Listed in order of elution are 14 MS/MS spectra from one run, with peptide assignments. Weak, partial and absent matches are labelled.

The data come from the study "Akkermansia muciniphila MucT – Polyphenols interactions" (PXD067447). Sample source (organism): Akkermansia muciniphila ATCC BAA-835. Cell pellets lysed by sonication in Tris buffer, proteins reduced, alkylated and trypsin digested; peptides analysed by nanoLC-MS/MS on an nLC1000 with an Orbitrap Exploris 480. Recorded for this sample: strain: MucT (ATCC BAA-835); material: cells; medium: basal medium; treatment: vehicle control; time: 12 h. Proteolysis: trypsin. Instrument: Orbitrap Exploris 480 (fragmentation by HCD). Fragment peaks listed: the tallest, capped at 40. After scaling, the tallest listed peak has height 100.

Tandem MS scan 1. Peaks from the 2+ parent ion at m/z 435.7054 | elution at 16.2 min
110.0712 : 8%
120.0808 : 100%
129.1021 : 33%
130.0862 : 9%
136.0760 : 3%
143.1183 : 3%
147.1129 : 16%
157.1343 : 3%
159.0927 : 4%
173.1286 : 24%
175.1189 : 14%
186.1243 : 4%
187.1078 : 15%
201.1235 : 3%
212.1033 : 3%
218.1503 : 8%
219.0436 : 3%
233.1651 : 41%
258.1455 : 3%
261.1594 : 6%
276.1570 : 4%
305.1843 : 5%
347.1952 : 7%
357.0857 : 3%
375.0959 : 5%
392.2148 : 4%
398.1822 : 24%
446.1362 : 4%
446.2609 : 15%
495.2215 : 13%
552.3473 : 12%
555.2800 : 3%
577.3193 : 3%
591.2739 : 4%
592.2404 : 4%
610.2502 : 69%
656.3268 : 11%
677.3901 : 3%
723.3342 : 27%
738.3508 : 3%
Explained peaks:
imm. F	120.0808
y1-H2O	129.1021
y1-NH3	130.0862
y1	147.1129
y2-NH3	201.1235
y2	218.1503
internal DC	219.0436
a2	233.1651
b2	261.1594
y3	305.1843
y4	392.2148
y5	495.2215
y6-H2O	592.2404
y6	610.2502
y7	723.3342
Proposed sequence: FLDCSSAK 0.99
Formula: C37H59N9O13S
Theoretical neutral mass: 869.3953 Da
Residues whose order the peaks leave open: none

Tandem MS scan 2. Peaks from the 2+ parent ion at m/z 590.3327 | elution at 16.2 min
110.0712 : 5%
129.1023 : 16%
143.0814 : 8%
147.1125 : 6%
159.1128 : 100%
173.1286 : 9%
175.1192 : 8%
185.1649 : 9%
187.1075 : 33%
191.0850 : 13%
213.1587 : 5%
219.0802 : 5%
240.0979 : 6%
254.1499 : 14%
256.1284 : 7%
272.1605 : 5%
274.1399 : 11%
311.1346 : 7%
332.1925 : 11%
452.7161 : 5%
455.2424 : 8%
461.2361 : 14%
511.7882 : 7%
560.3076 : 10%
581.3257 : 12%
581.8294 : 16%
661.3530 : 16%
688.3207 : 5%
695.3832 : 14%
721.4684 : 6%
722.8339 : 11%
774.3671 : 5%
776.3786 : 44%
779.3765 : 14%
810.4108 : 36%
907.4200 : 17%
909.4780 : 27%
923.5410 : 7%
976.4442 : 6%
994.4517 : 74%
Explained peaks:
y1-H2O	129.1023
y1	147.1125
b2-NH3	240.0979
b3-NH3	311.1346
p-H2O++	581.3257
p-NH3++	581.8294
y6	721.4684
b7-H2O	774.3671
y8	923.5410
Proposed sequence: QQAMYAVIKK 0.90
Formula: C53H90N14O14S
Theoretical neutral mass: 1178.6482 Da
Residues whose order the peaks leave open: A3-M4, Y5-K9

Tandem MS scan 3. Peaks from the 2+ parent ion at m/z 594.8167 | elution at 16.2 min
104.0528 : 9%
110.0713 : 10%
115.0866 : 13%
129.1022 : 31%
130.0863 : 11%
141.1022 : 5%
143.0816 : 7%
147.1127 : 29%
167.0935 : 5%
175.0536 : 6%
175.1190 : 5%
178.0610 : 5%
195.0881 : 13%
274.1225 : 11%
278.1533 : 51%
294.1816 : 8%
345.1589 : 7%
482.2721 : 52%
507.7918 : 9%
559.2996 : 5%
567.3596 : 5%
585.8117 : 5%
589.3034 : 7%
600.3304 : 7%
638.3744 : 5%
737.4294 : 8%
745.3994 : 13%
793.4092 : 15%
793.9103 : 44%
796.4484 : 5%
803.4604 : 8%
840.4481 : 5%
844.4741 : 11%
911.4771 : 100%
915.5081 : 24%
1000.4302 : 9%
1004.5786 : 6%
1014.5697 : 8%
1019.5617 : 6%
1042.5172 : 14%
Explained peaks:
imm. M	104.0528
y1-H2O	129.1022
y1-NH3	130.0863
y1	147.1127
b2	175.0536
b3	274.1225
y2	278.1533
b4	345.1589
y9++	507.7918
y10++	559.2996
p-H2O++	585.8117
y5	589.3034
b6	600.3304
y6	745.3994
b8	796.4484
y7	844.4741
b9	911.4771
y8	915.5081
y9	1014.5697
b10	1042.5172
Proposed sequence: ACVAVRPVDMK 0.99
Formula: C50H89N15O14S2
Theoretical neutral mass: 1187.6155 Da
Residues whose order the peaks leave open: P7-V8

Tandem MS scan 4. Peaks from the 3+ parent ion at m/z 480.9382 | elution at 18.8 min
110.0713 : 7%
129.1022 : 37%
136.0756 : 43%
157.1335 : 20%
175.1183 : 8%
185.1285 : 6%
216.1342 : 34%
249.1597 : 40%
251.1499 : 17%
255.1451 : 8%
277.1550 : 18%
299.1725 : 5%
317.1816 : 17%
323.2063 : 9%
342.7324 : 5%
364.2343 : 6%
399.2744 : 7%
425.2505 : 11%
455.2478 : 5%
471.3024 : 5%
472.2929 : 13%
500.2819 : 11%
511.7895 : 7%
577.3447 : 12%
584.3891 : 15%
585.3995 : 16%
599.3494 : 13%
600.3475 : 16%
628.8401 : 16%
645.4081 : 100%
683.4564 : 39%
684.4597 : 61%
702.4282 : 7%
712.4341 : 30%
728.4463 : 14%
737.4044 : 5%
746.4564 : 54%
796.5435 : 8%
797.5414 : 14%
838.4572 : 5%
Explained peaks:
imm. H	110.0713
a2	157.1335
y1	175.1183
b2	185.1285
y8++	455.2478
y9++	511.7895
y5	600.3475
y11++	628.8401
y6	737.4044
y7	838.4572
Proposed sequence: AISFLATHPEAKR 0.90
Formula: C65H105N19O18
Theoretical neutral mass: 1439.7885 Da
Residues whose order the peaks leave open: A1-I2, S3-F4, P9-K12
Another precursor seems to contribute: LHLVPVER, 2+, precursor 481.79. Ions: b2 251.1499, b3 364.2343, y4 500.2819, y5 599.3494, y6 712.4341

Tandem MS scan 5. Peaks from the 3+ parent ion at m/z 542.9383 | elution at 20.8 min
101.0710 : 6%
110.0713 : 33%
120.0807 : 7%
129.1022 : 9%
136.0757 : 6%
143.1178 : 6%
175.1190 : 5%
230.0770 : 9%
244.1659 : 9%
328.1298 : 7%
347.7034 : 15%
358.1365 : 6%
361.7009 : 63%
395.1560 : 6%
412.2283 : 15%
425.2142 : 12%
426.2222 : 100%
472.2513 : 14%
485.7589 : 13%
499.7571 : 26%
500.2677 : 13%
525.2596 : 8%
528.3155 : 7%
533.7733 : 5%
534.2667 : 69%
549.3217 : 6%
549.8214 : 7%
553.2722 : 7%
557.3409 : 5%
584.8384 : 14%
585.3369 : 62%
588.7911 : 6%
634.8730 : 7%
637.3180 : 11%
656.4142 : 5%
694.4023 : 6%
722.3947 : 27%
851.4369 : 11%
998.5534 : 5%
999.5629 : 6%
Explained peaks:
imm. Q	101.0710
imm. H	110.0713
imm. F	120.0807
y1	175.1190
y12+++	425.2142
y10++	553.2722
y11++	588.7911
y12++	637.3180
Proposed sequence: [Gln->pyro-Glu]-QEIPASAFSHGKESR 0.90
Formula: C70H107N21O24
Theoretical neutral mass: 1625.7798 Da
Residues whose order the peaks leave open: Q1-I3, S6-S14

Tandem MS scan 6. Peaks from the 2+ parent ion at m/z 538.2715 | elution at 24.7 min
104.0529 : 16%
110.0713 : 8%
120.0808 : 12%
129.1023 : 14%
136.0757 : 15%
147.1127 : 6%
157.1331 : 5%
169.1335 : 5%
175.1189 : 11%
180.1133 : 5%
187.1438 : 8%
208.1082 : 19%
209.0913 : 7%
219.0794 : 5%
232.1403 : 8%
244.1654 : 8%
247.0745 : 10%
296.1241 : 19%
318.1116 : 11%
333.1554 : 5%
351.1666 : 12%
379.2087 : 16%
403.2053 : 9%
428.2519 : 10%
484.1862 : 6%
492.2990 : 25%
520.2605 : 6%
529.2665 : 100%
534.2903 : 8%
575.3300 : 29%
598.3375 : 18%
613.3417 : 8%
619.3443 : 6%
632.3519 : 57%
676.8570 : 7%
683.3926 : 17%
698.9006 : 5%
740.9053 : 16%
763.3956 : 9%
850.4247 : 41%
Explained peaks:
imm. M	104.0529
imm. F	120.0808
y1	175.1189
b2-H2O	208.1082
b2-NH3	209.0913
internal SM	219.0794
y2	232.1403
b3-NH3	296.1241
y3	379.2087
b5-NH3	484.1862
p-H2O++	529.2665
y5	575.3300
y6	632.3519
y7	763.3956
y8	850.4247
Proposed sequence: QPSMGPVFGR 0.99
Formula: C47H74N14O13S
Theoretical neutral mass: 1074.5280 Da
Residues whose order the peaks leave open: Q1-P2, P6-V7

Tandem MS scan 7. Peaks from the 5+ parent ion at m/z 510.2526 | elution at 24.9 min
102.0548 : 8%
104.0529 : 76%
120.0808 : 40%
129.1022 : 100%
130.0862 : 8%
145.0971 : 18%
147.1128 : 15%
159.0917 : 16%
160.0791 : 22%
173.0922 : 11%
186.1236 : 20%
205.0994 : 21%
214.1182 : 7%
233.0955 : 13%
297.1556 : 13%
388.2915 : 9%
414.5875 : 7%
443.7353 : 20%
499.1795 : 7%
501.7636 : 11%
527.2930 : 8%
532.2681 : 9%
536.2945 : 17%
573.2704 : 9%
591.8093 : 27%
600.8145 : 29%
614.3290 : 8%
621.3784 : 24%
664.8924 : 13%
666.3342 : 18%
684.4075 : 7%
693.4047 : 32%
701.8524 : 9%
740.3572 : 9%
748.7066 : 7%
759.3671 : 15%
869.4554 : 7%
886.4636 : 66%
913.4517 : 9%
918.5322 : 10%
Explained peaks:
imm. E	102.0548
imm. M	104.0529
y1-H2O	129.1022
y1-NH3	130.0862
internal TA-CO	145.0971
y1	147.1128
imm. W	159.0917
internal TA	173.0922
internal GK	186.1236
a2	205.0994
b2	233.0955
y3	388.2915
y8++	443.7353
internal PGNDD	499.1795
y10-H2O++	527.2930
y10++	536.2945
b10++	573.2704
y11-H2O++	591.8093
y11++	600.8145
y12++	666.3342
y13++	701.8524
y20+++	748.7066
y14++	759.3671
y8	886.4636
Proposed sequence: MTANNAKWLDAMEGKPGNDDLKK 0.90
Formula: C108H175N31O36S2
Theoretical neutral mass: 2546.2257 Da
Residues whose order the peaks leave open: M1-T2, N4-L9, G14-K15, P16-D20, L21-K22

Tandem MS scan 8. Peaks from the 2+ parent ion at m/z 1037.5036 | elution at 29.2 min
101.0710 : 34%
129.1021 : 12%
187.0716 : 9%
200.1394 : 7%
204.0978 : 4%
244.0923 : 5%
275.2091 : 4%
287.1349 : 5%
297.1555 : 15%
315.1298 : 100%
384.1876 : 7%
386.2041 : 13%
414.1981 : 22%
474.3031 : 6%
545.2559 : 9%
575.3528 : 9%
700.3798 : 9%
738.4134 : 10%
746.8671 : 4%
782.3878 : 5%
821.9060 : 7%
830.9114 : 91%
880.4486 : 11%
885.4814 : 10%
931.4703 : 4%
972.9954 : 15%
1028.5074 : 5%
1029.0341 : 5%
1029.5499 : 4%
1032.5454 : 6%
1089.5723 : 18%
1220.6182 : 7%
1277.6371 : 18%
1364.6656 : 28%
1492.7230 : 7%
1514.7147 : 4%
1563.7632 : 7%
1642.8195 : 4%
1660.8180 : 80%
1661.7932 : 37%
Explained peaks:
imm. Q	101.0710
y1-H2O	129.1021
b2	187.0716
internal AK	200.1394
internal DQ	244.0923
y2	275.2091
a3	287.1349
internal PAQ	297.1555
b3	315.1298
internal PAQS	384.1876
a4	386.2041
b4	414.1981
y5	474.3031
y6	575.3528
y7	738.4134
y14++	746.8671
y15++	782.3878
y16-H2O++	821.9060
y16++	830.9114
y17++	880.4486
y8	885.4814
p-H2O++	1028.5074
y9	1032.5454
y10	1089.5723
y11	1220.6182
y12	1277.6371
y13	1364.6656
y14	1492.7230
y15	1563.7632
y16-H2O	1642.8195
y16	1660.8180
Proposed sequence: ADQVPAQSGMGFFYTGAAKK 0.99
Formula: C93H140N24O28S
Theoretical neutral mass: 2072.9990 Da
Residues whose order the peaks leave open: A1-D2, G16-A18

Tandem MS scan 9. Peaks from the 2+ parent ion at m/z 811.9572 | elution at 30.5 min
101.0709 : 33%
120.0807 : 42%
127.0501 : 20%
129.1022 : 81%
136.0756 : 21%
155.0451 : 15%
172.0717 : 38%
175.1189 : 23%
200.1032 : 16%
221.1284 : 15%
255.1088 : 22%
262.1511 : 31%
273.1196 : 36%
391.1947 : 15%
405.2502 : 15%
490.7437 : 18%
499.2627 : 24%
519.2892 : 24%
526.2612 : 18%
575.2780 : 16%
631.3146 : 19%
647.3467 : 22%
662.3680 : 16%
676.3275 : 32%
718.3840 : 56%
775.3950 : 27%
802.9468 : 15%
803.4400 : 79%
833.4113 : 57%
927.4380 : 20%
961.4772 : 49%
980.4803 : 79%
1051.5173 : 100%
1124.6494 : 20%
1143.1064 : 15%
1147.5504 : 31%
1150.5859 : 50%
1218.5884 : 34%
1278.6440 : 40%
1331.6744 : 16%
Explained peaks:
imm. F	120.0807
imm. Y	136.0756
y1	175.1189
b4	499.2627
p-H2O++	802.9468
p-NH3++	803.4400
y9	1124.6494
Proposed sequence: NRLDELVGYKFIR 0.60
Another precursor seems to contribute: GNTFAQIKTEDKDGYNAIQVAFDAQKESR, 4+, precursor 811.90. Ions: b2 172.0717, y2 262.1511, b3 273.1196, y3 391.1947, y4 519.2892, y5 647.3467, y6 718.3840, y7 833.4113, y8 980.4803, y9 1051.5173, y10 1150.5859, y11 1278.6440

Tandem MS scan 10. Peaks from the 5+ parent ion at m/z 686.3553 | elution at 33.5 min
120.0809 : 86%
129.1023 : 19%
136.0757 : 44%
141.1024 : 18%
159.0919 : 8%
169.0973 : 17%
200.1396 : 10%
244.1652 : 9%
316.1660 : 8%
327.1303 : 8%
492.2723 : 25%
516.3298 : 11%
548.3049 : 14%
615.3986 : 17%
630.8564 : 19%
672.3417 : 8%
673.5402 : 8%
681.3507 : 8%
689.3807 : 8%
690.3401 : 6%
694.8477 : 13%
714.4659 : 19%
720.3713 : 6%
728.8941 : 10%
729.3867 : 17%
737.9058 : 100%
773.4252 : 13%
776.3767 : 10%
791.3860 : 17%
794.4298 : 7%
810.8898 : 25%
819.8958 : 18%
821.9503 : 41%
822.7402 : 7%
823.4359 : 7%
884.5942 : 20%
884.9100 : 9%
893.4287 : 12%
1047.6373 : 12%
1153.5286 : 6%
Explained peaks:
imm. F	120.0809
y1-H2O	129.1023
imm. Y	136.0757
a2	141.1024
b2	169.0973
b3	316.1660
internal PDN	327.1303
y13+++	492.2723
y4	516.3298
y15+++	548.3049
y5	615.3986
y12++	689.3807
b12++	694.8477
y6	714.4659
y13-H2O++	728.8941
y13-NH3++	729.3867
y13++	737.9058
y14++	773.4252
b13++	776.3767
b14-H2O++	810.8898
b14++	819.8958
y15++	821.9503
b15-NH3++	884.9100
b15++	893.4287
y9	1047.6373
Proposed sequence: APFISHKDIESYYSFPAPDNTYGIVVNVRK 0.90
Formula: C159H235N39O46
Theoretical neutral mass: 3426.7248 Da
Residues whose order the peaks leave open: A1-P2, I4-Y12, D19-T21, Y22-I24, N27-K30

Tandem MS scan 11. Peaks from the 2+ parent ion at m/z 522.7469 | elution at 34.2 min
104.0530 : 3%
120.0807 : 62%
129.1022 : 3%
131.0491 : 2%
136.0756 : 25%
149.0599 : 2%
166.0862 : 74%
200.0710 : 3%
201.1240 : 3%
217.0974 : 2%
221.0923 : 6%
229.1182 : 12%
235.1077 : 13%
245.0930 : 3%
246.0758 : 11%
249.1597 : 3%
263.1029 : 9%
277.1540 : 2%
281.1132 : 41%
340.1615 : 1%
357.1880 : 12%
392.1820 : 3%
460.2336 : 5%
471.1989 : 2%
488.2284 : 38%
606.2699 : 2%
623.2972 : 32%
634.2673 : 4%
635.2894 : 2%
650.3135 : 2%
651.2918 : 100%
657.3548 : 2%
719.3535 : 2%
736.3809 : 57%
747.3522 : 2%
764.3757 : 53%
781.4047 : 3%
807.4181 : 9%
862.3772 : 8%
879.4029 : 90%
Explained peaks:
imm. M	104.0530
imm. F	120.0807
imm. Y	136.0756
y1	166.0862
internal LD-CO	201.1240
internal LD	229.1182
internal YL-CO	249.1597
y2-H2O	263.1029
internal YL	277.1540
y2	281.1132
b3-NH3	340.1615
b3	357.1880
internal YLD	392.1820
a4	460.2336
b4-NH3	471.1989
b4	488.2284
a5	623.2972
b5-NH3	634.2673
b5	651.2918
a6	736.3809
b6-NH3	747.3522
b6	764.3757
b7-NH3	862.3772
b7	879.4029
Proposed sequence: RAEMYLDF 0.99
Formula: C47H69N11O14S
Theoretical neutral mass: 1043.4746 Da
Residues whose order the peaks leave open: R1-E3

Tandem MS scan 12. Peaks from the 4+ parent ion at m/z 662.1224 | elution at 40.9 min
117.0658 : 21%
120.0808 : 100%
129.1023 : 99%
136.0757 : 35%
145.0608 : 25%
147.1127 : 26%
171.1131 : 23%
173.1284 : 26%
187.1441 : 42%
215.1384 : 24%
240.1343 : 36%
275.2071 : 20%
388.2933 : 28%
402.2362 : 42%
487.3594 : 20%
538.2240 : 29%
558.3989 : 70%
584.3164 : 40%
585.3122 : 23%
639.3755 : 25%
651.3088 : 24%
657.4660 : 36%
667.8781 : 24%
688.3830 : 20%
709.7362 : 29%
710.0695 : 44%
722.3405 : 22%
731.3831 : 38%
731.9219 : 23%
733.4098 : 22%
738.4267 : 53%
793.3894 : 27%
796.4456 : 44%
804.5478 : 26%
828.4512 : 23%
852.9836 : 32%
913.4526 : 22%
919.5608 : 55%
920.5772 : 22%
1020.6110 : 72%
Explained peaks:
imm. F	120.0808
imm. Y	136.0757
b5	584.3164
y11++	667.8781
b6	731.3831
y12++	731.9219
y13++	796.4456
b7	828.4512
y14++	852.9836
Proposed sequence: RALQDFPLIEKIYLVGREETVR 0.90
Formula: C120H197N33O34
Theoretical neutral mass: 2644.4701 Da
Residues whose order the peaks leave open: R1-D5, I12-R22

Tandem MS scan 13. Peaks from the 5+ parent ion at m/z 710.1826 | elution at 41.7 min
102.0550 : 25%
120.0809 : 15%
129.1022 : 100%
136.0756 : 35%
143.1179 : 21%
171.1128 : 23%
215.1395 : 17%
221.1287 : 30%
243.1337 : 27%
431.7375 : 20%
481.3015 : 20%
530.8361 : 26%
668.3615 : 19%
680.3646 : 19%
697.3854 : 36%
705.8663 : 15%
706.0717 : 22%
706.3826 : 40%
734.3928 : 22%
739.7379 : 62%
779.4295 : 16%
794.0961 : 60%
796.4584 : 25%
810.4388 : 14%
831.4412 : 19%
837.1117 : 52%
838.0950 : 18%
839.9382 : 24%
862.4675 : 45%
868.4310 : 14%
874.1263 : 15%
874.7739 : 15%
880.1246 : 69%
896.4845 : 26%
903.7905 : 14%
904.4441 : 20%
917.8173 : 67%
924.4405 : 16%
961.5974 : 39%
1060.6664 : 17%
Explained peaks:
imm. E	102.0550
imm. F	120.0809
y1-H2O	129.1022
imm. Y	136.0756
a2	143.1179
b2	171.1128
internal TI	215.1395
internal LE	243.1337
y9++	481.3015
y10++	530.8361
y18+++	668.3615
b7-NH3	680.3646
b7	697.3854
y20+++	739.7379
b8-NH3	779.4295
y21+++	794.0961
b8	796.4584
y22+++	837.1117
y23+++	880.1246
y24+++	917.8173
y9	961.5974
y10	1060.6664
Proposed sequence: VALLENGVLEEYTIEREGEDNIVGGIFKGRVK 0.90
Formula: C157H256N42O51
Theoretical neutral mass: 3545.8730 Da
Residues whose order the peaks leave open: V1-A2, L3-G7, T13-I14, E15-I22, G24-K32

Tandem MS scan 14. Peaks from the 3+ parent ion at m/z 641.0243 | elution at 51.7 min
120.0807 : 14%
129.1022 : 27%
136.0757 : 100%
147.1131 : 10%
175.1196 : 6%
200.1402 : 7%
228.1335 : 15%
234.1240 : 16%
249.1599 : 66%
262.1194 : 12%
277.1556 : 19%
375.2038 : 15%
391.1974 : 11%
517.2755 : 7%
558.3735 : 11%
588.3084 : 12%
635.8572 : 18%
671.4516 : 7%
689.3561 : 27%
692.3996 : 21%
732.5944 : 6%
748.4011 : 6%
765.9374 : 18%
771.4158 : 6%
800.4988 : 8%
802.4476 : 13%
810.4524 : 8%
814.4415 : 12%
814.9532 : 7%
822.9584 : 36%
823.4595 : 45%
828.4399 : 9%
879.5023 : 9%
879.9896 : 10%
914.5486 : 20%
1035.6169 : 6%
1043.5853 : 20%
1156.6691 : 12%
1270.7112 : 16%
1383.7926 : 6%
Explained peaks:
imm. F	120.0807
y1-H2O	129.1022
imm. Y	136.0757
y1	147.1131
y2-H2O	200.1402
internal LN	228.1335
internal NF-CO	234.1240
a2	249.1599
internal NF	262.1194
b2	277.1556
internal LNF	375.2038
b3	391.1974
y5	558.3735
y11++	635.8572
y6	671.4516
y12++	692.3996
y13++	765.9374
y7	800.4988
y14-NH3++	814.4415
y14++	822.9584
y14++ iso1	823.4595
y15++	879.5023
y8	914.5486
y9	1043.5853
y10	1156.6691
y11	1270.7112
y12	1383.7926
Proposed sequence: YLNFLNLENEIARLAK 0.99
Formula: C88H141N23O25
Theoretical neutral mass: 1920.0469 Da
Residues whose order the peaks leave open: A12-A15